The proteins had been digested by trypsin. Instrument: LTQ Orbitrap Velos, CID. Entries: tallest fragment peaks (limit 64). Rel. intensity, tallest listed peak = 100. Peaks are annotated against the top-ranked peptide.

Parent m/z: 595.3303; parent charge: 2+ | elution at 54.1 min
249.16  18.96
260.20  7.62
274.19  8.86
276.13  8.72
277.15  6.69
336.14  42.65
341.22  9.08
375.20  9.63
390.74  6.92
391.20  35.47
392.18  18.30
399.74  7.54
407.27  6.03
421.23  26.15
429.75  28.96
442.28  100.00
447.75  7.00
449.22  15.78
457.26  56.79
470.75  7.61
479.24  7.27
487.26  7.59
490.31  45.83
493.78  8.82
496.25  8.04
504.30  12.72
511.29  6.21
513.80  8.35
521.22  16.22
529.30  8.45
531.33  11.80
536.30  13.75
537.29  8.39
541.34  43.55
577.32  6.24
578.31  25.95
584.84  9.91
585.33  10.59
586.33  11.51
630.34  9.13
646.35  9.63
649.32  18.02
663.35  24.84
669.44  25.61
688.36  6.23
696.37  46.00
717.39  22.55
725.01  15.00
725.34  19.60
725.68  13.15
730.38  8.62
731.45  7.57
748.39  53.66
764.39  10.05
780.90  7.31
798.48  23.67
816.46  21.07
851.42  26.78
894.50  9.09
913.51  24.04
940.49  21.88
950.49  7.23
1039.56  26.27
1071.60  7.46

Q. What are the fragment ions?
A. 249.16 [a_2] | 277.15 [b_2] | 390.74 [y_7-H2O++] | 392.18 [b_3] | 399.74 [y_7++] | 442.28 [y_4] | 457.26 [y_8++] | 513.80 [y_9++] | 521.22 [b_4] | 541.34 [y_5] | 586.33 [precursor-H2O++] | 649.32 [b_5] | 669.44 [y_6] | 730.38 [b_6-H2O] | 748.39 [b_6] | 798.48 [y_7] | 913.51 [y_8]

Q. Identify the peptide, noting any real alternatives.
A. YLN[Deamidated]EKVPGIR
Confidence: 99%